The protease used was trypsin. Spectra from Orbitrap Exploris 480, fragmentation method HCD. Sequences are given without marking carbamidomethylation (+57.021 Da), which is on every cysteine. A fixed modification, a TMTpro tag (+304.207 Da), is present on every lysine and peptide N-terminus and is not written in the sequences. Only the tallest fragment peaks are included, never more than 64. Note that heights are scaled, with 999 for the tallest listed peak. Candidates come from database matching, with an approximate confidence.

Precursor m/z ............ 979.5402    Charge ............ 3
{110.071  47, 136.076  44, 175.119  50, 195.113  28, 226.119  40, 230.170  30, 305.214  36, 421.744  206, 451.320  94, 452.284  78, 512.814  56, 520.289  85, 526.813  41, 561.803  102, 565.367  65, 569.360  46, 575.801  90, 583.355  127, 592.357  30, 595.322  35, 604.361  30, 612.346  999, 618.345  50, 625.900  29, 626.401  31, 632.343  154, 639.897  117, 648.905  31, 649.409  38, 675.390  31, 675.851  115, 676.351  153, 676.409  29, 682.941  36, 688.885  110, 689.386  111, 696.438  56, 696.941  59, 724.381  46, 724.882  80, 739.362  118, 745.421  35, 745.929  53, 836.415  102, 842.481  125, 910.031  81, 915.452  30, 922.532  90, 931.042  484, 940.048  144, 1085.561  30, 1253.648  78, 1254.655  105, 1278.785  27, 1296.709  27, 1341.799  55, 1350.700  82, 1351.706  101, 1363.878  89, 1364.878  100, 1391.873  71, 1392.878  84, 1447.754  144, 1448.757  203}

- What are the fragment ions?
  175.119 y1; 195.113 PP internal; 226.119 QP internal; 305.214 whole tag; 421.744 b5-H3PO4^2; 526.813 b7-H3PO4^2; 575.801 b7^2; 583.355 b8-H3PO4^2; 595.322 y6-NH3; 612.346 y6; 632.343 b8^2; 639.897 b9-H3PO4^2; 675.851 y14^2; 676.351 y14^2+i; 676.409 b3; 688.885 b9^2; 689.386 b9^2+i; 696.438 b10-H3PO4^2; 696.941 b10-H3PO4^2+i; 724.381 y15^2; 724.882 y15^2+i; 745.421 b10^2; 745.929 b10^2+i; 842.481 b12^2; 915.452 y9; 1085.561 y11; 1253.648 y13; 1254.655 y13+i; 1278.785 b9-H3PO4; 1350.700 y14; 1351.706 y14+i; 1391.873 b10-H3PO4; 1392.878 b10-H3PO4+i; 1447.754 y15; 1448.757 y15+i

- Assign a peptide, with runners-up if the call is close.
  1) SRQPS[Phospho]PLLLLPPPAGLTSDPGPSVR, probability 98%

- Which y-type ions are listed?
  y1, y6, y9, y11, y13, y14 and y15.